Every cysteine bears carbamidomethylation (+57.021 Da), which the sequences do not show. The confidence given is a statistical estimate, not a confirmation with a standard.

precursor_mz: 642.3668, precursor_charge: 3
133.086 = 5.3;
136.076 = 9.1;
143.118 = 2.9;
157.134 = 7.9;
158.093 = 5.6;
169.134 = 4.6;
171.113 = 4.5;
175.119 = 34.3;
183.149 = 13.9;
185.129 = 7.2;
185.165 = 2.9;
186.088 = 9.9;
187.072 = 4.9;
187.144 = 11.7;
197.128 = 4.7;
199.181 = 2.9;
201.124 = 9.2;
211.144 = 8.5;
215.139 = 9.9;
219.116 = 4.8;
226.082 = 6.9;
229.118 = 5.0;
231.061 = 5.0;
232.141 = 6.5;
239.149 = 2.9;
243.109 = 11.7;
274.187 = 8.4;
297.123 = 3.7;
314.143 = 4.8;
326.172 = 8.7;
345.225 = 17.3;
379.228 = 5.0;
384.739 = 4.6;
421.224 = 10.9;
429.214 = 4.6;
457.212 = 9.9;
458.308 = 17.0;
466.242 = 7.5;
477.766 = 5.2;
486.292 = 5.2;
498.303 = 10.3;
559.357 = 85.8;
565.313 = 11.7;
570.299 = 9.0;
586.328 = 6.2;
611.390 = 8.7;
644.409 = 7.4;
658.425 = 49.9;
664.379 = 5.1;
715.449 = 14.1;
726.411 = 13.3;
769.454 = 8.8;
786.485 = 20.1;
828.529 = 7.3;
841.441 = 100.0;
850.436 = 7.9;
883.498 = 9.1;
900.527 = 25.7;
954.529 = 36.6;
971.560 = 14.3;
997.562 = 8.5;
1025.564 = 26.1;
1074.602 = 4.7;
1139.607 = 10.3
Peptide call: VRELLDDIANQVTLAVR
Confidence: high
Calculated mass: 1924.0742 Da
Error: +2.3 ppm
Source protein: Methyl-accepting chemotaxis protein (MXAN_6027, Q1CZL1)
Location: 416-432
Taxon: Myxococcus xanthus
Neutral mass: 1924.079 Da
Residues the ladder does not order: V1-L4
Matched peaks:
| m/z | ion |
|---|---|
| 143.118 | int AV-28 |
| 157.134 | int IA-28 |
| 158.093 | y(1)-17 |
| 171.113 | int AV |
| 175.119 | y(1) |
| 185.129 | int IA |
| 186.088 | int AN |
| 187.144 | int TL-28 |
| 197.128 | int TL-18 |
| 201.124 | int VT |
| 215.139 | int TL |
| 229.118 | int LD |
| 231.061 | int DD |
| 239.149 | b(2)-17 |
| 243.109 | int NQ |
| 274.187 | y(2) |
| 314.143 | int ANQ |
| 345.225 | y(3) |
| 384.739 | y(7)-18^2 |
| 421.224 | b(7)^2 |
| 458.308 | y(4) |
| 477.766 | b(8)^2 |
| 498.303 | b(4) |
| 559.357 | y(5) |
| 611.390 | b(5) |
| 658.425 | y(6) |
| 726.411 | b(6) |
| 769.454 | y(7)-17 |
| 786.485 | y(7) |
| 841.441 | b(7) |
| 883.498 | y(8)-17 |
| 900.527 | y(8) |
| 954.529 | b(8) |
| 971.560 | y(9) |
| 997.562 | a(9) |
| 1025.564 | b(9) |
| 1139.607 | b(10) |

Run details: The sample comes from Myxococcus xanthus DK 1622. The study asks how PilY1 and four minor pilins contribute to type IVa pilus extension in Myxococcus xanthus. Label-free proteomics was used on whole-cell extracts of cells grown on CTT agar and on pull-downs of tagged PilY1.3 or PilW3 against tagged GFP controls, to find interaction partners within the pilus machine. The sample: strain: DK1622 derivative. The proteins underwent trypsin digestion. For these measurements the instrument was Q Exactive.